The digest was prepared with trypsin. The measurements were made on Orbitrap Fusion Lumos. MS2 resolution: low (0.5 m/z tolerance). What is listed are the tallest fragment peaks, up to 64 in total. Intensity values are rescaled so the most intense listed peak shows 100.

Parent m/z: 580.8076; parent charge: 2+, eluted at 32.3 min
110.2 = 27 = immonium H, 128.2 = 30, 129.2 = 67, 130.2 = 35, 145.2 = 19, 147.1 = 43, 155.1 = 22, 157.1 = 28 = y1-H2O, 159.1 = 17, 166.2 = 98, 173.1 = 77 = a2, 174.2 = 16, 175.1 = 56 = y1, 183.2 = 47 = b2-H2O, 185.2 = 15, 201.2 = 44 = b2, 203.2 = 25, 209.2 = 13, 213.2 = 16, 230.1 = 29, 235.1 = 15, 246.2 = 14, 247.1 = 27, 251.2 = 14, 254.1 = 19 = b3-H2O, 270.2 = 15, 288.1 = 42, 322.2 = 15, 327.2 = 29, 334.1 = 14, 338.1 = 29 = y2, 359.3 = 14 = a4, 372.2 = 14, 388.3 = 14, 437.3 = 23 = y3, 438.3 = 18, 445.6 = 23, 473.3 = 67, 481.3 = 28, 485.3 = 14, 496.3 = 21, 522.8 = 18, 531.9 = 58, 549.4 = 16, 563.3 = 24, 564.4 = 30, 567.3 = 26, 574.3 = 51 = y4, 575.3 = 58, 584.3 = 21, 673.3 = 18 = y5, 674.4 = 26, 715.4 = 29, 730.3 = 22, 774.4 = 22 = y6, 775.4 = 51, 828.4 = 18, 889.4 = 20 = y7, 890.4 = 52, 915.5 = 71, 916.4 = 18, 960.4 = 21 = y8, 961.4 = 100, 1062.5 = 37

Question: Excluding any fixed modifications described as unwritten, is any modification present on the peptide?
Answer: No.

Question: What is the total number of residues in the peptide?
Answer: 10 residues in total.

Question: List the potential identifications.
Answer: VTADTVHVYR
Confidence in the match: confident